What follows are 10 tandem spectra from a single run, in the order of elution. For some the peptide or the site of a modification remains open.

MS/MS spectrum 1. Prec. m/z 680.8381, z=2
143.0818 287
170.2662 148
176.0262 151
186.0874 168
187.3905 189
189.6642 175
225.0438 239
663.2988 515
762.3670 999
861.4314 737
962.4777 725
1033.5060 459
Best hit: AAANATVVDSNAEK
Match probability: 90%
Close rivals: none
Calculated monoisotopic mass: 1359.6630 Da
Observed mass: 1359.662 Da
Peak identities: 143.0818 = b2; 186.0874 = int. AN; 663.2988 = y6; 762.3670 = y7; 861.4314 = y8; 962.4777 = y9; 1033.5060 = y10

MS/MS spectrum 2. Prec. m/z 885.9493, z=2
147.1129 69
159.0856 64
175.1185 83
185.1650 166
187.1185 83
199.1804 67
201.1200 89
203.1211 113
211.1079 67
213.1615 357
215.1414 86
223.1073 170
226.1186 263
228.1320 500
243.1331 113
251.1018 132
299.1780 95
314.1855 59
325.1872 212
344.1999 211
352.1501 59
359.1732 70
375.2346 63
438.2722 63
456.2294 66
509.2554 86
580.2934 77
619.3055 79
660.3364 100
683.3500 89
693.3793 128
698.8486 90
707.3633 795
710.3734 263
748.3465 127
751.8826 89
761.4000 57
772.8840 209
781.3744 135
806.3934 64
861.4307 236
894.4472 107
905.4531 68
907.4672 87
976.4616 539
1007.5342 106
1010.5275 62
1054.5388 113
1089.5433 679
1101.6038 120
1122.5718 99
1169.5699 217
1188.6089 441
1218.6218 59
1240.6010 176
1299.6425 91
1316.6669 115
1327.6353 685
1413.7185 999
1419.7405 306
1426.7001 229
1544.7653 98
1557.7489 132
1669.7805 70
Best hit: MLVVSVFVSNSSNMQK with an M+1 precursor
Match probability: 45%
Close rivals: another sequence or form 55%
Observed mass: 1769.884 Da (M+1 peak)
Peak identities: 147.1129 = y1; 344.1999 = b3; 1240.6010 = y11; 1327.6353 = y12; 1426.7001 = y13

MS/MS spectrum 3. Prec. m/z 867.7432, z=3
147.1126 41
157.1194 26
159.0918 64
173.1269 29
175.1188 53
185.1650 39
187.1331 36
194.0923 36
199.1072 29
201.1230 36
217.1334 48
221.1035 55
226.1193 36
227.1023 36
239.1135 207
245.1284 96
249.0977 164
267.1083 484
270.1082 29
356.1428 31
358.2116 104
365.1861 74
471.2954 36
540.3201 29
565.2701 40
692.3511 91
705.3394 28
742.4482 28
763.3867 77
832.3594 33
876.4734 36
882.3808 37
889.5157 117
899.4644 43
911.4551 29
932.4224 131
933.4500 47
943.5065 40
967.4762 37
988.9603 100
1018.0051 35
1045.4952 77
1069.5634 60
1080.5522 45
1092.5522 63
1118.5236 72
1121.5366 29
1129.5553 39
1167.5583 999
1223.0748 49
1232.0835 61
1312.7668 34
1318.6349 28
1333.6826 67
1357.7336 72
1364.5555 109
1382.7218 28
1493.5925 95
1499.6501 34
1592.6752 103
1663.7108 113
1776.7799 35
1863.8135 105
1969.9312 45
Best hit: HEPFLISLAVEGFYDRDMDSMK with an M+1 precursor
Match probability: 99%
Close rivals: none
Calculated monoisotopic mass: 2599.2087 Da
Observed mass: 2600.208 Da (M+1 peak)
Peak identities: 147.1126 = y1; 173.1269 = int. IS-CO; 199.1072 = int. EP-CO; 201.1230 = int. IS; 217.1334 = int. PF-CO; 227.1023 = int. EP; 239.1135 = a2; 245.1284 = int. PF; 249.0977 = b2-H2O; 267.1083 = b2; 358.2116 = int. PFL; 365.1861 = y3; 471.2954 = int. PFLI; 832.3594 = y14++; 882.3808 = y7; 932.4224 = y16++; 988.9603 = y17++; 1045.4952 = y18++; 1118.5236 = b19++; 1167.5583 = y20++; 1223.0748 = y21-H2O++; 1232.0835 = y21++; 1364.5555 = y11; 1493.5925 = y12; 1592.6752 = y13; 1663.7108 = y14; 1776.7799 = y15; 1863.8135 = y16

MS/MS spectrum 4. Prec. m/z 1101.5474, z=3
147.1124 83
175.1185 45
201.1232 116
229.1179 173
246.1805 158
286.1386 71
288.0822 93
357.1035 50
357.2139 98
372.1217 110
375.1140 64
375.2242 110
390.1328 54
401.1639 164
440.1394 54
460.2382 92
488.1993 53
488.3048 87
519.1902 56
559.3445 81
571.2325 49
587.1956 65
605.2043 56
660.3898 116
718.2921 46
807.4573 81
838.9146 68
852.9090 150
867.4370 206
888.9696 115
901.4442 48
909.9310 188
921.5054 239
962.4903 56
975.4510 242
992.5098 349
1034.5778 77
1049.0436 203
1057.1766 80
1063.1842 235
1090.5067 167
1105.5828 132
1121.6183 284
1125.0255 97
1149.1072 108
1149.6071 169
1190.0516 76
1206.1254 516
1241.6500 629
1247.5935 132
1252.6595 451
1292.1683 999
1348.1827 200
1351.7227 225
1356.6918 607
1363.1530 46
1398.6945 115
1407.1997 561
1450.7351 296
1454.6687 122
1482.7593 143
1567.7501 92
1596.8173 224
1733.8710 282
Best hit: IDGDSTETANSLLHIHNMVMSLNFTAIEVK with an M+2 precursor
Match probability: 99%
Close rivals: none
Calculated monoisotopic mass: 3299.6166 Da
Observed mass: 3301.620 Da (M+2 peak)
Peak identities: 147.1124 = y1; 201.1232 = a2; 229.1179 = b2; 246.1805 = y2; 286.1386 = b3; 288.0822 = int. DGD; 357.2139 = y3-H2O; 375.1140 = int. DGDS; 375.2242 = y3; 401.1639 = b4; 488.1993 = b5; 488.3048 = y4; 559.3445 = y5; 571.2325 = b6-H2O; 660.3898 = y6; 718.2921 = b7; 807.4573 = y7; 852.9090 = b16++; 867.4370 = y15++; 909.9310 = b17++; 921.5054 = y8; 975.4510 = b18++; 992.5098 = y17++; 1034.5778 = y9; 1049.0436 = y18++; 1063.1842 = y29+++; 1090.5067 = b20++; 1105.5828 = y19++; 1121.6183 = y10; 1125.0255 = b21-H2O++; 1149.1072 = y20++; 1149.6071 = y20++ 13C; 1206.1254 = y21++; 1241.6500 = y22++; 1247.5935 = b23++; 1252.6595 = y11; 1292.1683 = y23++; 1348.1827 = y24-NH3++; 1351.7227 = y12; 1356.6918 = y24++; 1398.6945 = y25-NH3++; 1407.1997 = y25++; 1450.7351 = y26++; 1454.6687 = b14; 1482.7593 = y13; 1567.7501 = b15; 1596.8173 = y14; 1733.8710 = y15

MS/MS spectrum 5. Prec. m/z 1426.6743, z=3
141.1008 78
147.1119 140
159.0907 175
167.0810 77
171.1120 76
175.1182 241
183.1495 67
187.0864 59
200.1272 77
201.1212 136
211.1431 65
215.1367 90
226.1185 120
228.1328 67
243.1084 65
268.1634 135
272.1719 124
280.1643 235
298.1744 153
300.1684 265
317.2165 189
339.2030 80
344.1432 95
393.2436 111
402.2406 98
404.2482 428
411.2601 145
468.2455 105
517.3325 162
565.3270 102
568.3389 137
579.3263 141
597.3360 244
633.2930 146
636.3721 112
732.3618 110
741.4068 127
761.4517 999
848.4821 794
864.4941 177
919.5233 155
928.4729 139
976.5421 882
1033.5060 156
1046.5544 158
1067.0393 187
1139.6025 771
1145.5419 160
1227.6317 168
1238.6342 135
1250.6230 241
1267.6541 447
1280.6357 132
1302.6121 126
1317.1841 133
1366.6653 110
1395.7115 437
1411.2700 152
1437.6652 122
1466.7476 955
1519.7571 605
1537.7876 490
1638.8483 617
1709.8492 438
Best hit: LWPSLPAVAEYTGTYM[Oxidation]YEGSGFMATAAQQYGASPFLSGLK with an M+1 precursor
Match probability: 55%
Close rivals: LWPSLPAVAEYTGTYMYEGSGFM[Oxidation]ATAAQQYGASPFLSGLK with an M+1 precursor 35%
Observed mass: 4277.001 Da (M+1 peak)
Peak identities (top candidate): 147.1119 = y1; 159.0907 = immonium W; 171.1120 = int. AV; 183.1495 = int. LP-CO; 201.1212 = int. SL; 211.1431 = int. LP; 268.1634 = int. PAV; 272.1719 = a2; 280.1643 = int. PSL-H2O; 298.1744 = int. PSL; 300.1684 = b2; 317.2165 = y3; 339.2030 = int. PAVA; 404.2482 = y4; 468.2455 = int. PAVAE; 517.3325 = y5; 565.3270 = int. PSLPAV; 579.3263 = b5-H2O; 597.3360 = b5; 761.4517 = y7; 848.4821 = y8; 864.4941 = b8; 919.5233 = y9; 976.5421 = y10; 1046.5544 = b10-H2O; 1139.6025 = y11; 1227.6317 = b11; 1250.6230 = y12-NH3; 1267.6541 = y12; 1395.7115 = y13; 1437.6652 = y27-H2O++; 1466.7476 = y14; 1537.7876 = y15; 1638.8483 = y16

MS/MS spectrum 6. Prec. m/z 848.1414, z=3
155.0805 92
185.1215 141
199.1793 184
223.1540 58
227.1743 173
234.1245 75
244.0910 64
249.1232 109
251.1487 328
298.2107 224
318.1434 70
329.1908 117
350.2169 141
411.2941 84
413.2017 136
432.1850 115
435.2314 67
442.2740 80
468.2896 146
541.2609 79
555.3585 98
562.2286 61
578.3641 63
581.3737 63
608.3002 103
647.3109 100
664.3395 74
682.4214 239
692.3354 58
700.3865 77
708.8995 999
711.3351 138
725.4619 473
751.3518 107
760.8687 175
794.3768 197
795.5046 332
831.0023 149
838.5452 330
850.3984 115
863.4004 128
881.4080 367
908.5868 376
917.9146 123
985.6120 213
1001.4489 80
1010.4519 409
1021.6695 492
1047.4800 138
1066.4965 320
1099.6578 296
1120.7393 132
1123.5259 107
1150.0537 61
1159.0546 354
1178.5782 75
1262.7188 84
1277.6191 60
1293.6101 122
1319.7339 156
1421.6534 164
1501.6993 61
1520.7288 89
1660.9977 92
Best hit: LHVEEWSPSIDQVLLITLHLAK with an M+1 precursor
Match probability: 99%
Close rivals: none
Calculated monoisotopic mass: 2540.4003 Da
Observed mass: 2541.402 Da (M+1 peak)
Peak identities: 223.1540 = a2; 251.1487 = b2; 350.2169 = b3; 413.2017 = int. PSID; 468.2896 = y4; 541.2609 = int. PSIDQ; 581.3737 = y5; 608.3002 = b5; 647.3109 = b11++; 682.4214 = y6; 711.3351 = b12++; 760.8687 = b13++; 794.3768 = b6; 795.5046 = y7; 831.0023 = y15++; 863.4004 = b7-H2O; 881.4080 = b7; 908.5868 = y8; 1021.6695 = y9; 1047.4800 = b9-H2O; 1120.7393 = y10; 1178.5782 = b10; 1293.6101 = b11; 1421.6534 = b12; 1520.7288 = b13; 1660.9977 = y15

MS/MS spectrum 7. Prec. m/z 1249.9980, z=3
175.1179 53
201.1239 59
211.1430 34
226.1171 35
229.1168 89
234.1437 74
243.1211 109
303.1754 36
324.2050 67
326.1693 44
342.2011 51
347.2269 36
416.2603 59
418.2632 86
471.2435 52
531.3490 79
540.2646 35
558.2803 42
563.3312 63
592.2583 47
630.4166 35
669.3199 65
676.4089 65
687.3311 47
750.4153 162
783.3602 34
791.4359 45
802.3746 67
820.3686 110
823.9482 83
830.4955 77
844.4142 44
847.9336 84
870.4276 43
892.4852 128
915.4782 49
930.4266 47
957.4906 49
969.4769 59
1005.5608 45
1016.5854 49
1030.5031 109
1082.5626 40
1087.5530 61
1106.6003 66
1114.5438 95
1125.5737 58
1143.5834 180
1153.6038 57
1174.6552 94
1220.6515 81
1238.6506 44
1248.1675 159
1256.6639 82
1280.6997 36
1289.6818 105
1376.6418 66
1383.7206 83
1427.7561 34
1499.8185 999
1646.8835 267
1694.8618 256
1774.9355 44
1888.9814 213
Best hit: EVIESFDPLIITQASTINQFPLDASSVEAVLAISK with an M+2 precursor
Match probability: 95%
Close rivals: none
Calculated monoisotopic mass: 3744.9713 Da
Observed mass: 3746.972 Da (M+2 peak)
Peak identities: 201.1239 = a2; 211.1430 = int. PL; 229.1168 = b2; 234.1437 = y2; 326.1693 = int. DPL; 342.2011 = b3; 347.2269 = y3; 418.2632 = y4; 471.2435 = b4; 531.3490 = y5; 540.2646 = b5-H2O; 558.2803 = b5; 630.4166 = y6; 687.3311 = b6-H2O; 750.4153 = y15++; 820.3686 = b7; 823.9482 = y16++; 830.4955 = y8; 1016.5854 = y10; 1030.5031 = b9; 1125.5737 = b10-H2O; 1143.5834 = b10; 1174.6552 = y12; 1238.6506 = b11-H2O; 1256.6639 = b11; 1289.6818 = y13; 1499.8185 = y15; 1646.8835 = y16; 1774.9355 = y17; 1888.9814 = y18

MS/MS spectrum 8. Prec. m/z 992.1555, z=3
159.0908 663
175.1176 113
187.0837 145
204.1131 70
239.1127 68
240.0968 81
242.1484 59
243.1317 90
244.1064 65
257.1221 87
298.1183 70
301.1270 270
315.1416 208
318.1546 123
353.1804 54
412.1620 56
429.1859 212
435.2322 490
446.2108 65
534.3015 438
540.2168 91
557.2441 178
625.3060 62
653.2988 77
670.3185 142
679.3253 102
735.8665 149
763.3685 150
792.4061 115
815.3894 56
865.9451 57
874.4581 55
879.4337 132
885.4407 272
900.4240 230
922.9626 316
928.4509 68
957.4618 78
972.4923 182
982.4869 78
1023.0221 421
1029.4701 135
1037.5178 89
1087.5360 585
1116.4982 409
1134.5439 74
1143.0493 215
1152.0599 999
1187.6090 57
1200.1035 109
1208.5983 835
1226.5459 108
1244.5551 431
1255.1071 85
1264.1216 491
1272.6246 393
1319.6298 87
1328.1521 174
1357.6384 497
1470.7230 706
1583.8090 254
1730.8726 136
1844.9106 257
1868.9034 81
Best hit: GGWQQLEETVNFILLQSEHNDVPYR with an M+2 precursor
Match probability: 99%
Close rivals: none
Calculated monoisotopic mass: 2971.4464 Da
Observed mass: 2973.445 Da (M+2 peak)
Peak identities: 159.0908 = immonium W; 175.1176 = y1; 242.1484 = int. QL; 243.1317 = int. LE; 244.1064 = int. GW; 257.1221 = int. QQ; 301.1270 = b3; 315.1416 = int. WQ; 412.1620 = b4-NH3; 429.1859 = b4; 435.2322 = y3; 534.3015 = y4; 540.2168 = b5-NH3; 557.2441 = b5; 653.2988 = b6-NH3; 670.3185 = b6; 679.3253 = y11++; 735.8665 = y12++; 763.3685 = y6; 792.4061 = y13++; 865.9451 = y14++; 900.4240 = y7; 922.9626 = y15++; 972.4923 = y16++; 1023.0221 = y17++; 1029.4701 = b9; 1087.5360 = y18++; 1116.4982 = y9; 1143.0493 = y19-H2O++; 1152.0599 = y19++; 1200.1035 = y20-NH3++; 1208.5983 = y20++; 1226.5459 = y10-H2O; 1244.5551 = y10; 1264.1216 = y21-NH3++; 1272.6246 = y21++; 1328.1521 = y22-NH3++; 1357.6384 = y11; 1470.7230 = y12; 1583.8090 = y13; 1730.8726 = y14; 1844.9106 = y15

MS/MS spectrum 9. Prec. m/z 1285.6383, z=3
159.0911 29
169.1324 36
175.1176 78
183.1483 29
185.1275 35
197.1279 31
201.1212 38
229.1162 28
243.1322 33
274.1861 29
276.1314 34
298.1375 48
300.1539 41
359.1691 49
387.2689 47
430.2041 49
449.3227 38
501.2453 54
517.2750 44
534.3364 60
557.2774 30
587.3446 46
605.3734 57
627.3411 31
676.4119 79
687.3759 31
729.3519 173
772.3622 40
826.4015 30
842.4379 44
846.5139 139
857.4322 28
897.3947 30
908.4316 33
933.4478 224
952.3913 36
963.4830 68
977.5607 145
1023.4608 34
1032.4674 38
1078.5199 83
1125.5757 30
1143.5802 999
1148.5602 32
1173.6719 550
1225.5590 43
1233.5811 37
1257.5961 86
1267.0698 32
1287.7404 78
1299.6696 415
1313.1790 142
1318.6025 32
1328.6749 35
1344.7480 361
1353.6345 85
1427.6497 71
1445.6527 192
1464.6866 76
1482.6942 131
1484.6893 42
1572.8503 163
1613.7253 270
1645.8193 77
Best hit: AGFLQGLEFDFQEMPFGGAALDLVGVPLPEETSTAAK with an M+2 precursor
Match probability: 90%
Close rivals: none
Calculated monoisotopic mass: 3851.8968 Da
Observed mass: 3853.893 Da (M+2 peak)
Peak identities: 169.1324 = int. VP-CO; 197.1279 = int. VP; 201.1212 = y2-NH3; 229.1162 = int. LD; 243.1322 = int. LE; 276.1314 = b3; 300.1539 = int. GLE; 359.1691 = int. PFGG; 430.2041 = int. PFGGA; 501.2453 = int. PFGGAA; 517.2750 = b5; 557.2774 = b6-NH3; 687.3759 = b7; 933.4478 = y9; 963.4830 = b9; 1078.5199 = b10; 1125.5757 = y11-H2O; 1143.5802 = y11; 1225.5590 = b11; 1299.6696 = y13; 1353.6345 = b12; 1464.6866 = b13-H2O; 1482.6942 = b13; 1613.7253 = b14
Likely interfering peptide: ALTEAFEDVGHSSTPEASFSFADLGNPVMGLAAFLVR [z=3] - 175.1176 = y1; 185.1275 = b2; 274.1861 = y2; 387.2689 = y3; 534.3364 = y4; 605.3734 = y5; 676.4119 = y6; 846.5139 = y8; 1173.6719 = y11; 1445.6527 = b14; 1572.8503 = y15

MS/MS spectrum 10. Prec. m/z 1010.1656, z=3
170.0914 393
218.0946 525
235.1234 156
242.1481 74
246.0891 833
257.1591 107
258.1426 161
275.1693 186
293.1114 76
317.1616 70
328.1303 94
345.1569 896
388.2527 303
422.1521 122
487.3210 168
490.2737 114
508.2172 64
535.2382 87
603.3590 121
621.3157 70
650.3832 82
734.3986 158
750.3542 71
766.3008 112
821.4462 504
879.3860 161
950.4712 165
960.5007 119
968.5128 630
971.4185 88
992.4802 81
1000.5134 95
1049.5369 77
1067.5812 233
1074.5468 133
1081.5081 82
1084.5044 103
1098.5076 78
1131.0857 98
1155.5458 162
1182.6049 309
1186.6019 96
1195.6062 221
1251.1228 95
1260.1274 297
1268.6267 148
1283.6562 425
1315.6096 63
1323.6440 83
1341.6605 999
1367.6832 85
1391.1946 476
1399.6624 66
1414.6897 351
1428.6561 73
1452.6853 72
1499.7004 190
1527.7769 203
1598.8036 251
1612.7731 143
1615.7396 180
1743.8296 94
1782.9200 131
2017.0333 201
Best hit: NMVYEEIMPHALALMTDVFGNYVIQK with an M+2 precursor
Match probability: 99%
Close rivals: none
Calculated monoisotopic mass: 3025.4752 Da
Observed mass: 3027.475 Da (M+2 peak)
Peak identities: 218.0946 = a2; 242.1481 = int. IQ; 246.0891 = b2; 257.1591 = y2-H2O; 258.1426 = y2-NH3; 275.1693 = y2; 293.1114 = int. YE; 317.1616 = a3; 328.1303 = b3-NH3; 345.1569 = b3; 388.2527 = y3; 422.1521 = int. YEE; 487.3210 = y4; 490.2737 = int. PHALA; 508.2172 = b4; 535.2382 = int. YEEI; 603.3590 = int. PHALAL; 650.3832 = y5; 750.3542 = b13++; 766.3008 = b6; 821.4462 = y7; 879.3860 = b7; 960.5007 = y17++; 968.5128 = y8; 1000.5134 = y18-NH3++; 1067.5812 = y9; 1074.5468 = y19++; 1131.0857 = y20++; 1182.6049 = y10; 1186.6019 = y21-H2O++; 1195.6062 = y21++; 1251.1228 = y22-H2O++; 1260.1274 = y22++; 1283.6562 = y11; 1341.6605 = y23++; 1391.1946 = y24++; 1414.6897 = y12; 1428.6561 = b12; 1499.7004 = b13; 1527.7769 = y13; 1598.8036 = y14; 1612.7731 = b14; 1743.8296 = b15; 1782.9200 = y16; 2017.0333 = y18

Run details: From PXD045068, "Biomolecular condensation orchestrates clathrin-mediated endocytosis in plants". Source organism: Arabidopsis thaliana. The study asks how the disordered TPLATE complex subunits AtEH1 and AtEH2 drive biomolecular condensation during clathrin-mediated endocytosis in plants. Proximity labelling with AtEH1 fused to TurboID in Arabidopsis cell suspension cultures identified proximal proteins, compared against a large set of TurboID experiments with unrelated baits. Experimental condition: strain: PSB-D; material: cell suspension culture. The proteins had been digested by trypsin. Measured on Q Exactive.